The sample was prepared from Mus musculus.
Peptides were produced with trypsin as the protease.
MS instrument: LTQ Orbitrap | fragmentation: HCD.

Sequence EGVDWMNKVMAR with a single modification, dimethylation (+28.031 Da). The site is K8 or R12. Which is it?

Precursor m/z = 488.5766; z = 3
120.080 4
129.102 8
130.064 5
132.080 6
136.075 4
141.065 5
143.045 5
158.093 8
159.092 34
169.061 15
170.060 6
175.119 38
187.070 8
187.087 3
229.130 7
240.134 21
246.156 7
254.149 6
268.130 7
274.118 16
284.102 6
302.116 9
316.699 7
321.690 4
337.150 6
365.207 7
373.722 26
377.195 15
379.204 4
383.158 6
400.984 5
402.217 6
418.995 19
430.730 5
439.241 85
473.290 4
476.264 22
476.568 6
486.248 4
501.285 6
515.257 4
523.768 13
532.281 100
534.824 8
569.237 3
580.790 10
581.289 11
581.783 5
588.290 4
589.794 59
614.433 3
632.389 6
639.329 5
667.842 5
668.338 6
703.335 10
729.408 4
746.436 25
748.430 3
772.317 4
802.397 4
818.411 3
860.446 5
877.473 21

site: K8 | peptide: EGVDWMNK(me2)VMAR. Evidence: y1+ at 175.119, y3+ at 377.195 and y4+ at 476.264. Fits K8. Does not fit R12.

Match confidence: good
Assigned peaks: y1+ = 175.12 | y2+ = 246.16 | y3+ = 377.20 | y4+ = 476.26 | y5+ = 632.39 | y5++ = 316.70 | y6+ = 746.44 | y6++ = 373.72 | y7+ = 877.47 | y7++ = 439.24 | y8++ = 532.28 | y9++ = 589.79 | y10++ = 639.33 | y11++ = 667.84 | b2+ = 187.07 | y1-NH3+ = 158.09 | y2-NH3+ = 229.13 | y6-NH3+ = 729.41 | y6-NH3++ = 365.21 | y7-NH3+ = 860.45 | y7-NH3++ = 430.73 | y8-NH3++ = 523.77 | y9-H2O++ = 580.79 | b2-H2O+ = 169.06 | b3-H2O+ = 268.13 | b4-H2O+ = 383.16 | b5-H2O+ = 569.24 | internal-DW-CO = 274.12 | internal-DW = 302.12 | internal-MNK(me2) = 402.22 | internal-MNK(me2)V = 501.29 | imm W = 159.09 | y9-H2O++ iso1 = 581.29 | y11++ iso1 = 668.34